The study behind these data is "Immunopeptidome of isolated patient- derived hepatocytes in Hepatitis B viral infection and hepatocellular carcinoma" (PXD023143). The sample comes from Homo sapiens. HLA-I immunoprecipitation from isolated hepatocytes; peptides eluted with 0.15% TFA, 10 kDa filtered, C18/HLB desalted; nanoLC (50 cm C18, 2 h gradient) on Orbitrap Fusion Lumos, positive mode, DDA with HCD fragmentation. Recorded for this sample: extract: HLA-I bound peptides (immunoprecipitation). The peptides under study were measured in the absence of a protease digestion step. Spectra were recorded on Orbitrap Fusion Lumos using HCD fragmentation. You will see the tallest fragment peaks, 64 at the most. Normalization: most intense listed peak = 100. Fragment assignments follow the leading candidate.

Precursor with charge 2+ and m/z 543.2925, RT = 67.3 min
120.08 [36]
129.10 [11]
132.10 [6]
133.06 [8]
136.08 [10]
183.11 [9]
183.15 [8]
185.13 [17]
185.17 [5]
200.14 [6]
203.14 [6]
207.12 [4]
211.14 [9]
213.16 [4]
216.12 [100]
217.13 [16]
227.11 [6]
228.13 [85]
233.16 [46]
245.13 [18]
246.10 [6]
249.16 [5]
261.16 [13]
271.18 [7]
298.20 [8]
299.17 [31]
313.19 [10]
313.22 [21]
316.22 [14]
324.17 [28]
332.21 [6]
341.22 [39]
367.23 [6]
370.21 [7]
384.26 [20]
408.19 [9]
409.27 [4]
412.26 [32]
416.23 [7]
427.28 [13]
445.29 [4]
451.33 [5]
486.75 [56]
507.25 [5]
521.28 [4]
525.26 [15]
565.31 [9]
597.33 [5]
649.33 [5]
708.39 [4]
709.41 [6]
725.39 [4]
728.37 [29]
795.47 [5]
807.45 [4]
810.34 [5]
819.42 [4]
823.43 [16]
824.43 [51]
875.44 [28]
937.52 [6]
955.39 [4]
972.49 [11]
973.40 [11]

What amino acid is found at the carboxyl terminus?
Alanine (A)

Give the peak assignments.
y2 +HA at 227.11; y3 +P at 324.17; y5 +LQ at 565.31; y6 +Y at 728.37; y7 +F at 875.44; y8 +P at 972.49; y8++ at 486.75; b2 +IP at 211.14; b4 +FY at 521.28; a2 at 183.15; int(PFY) at 408.19; int(PFYLQ) at 649.33; immonium F at 120.08; immonium Y at 136.08

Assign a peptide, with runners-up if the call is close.
IPFYLQPHA
Chance of being right: 0.99
Competing matches: none in contention

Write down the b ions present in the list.
b2 and b4.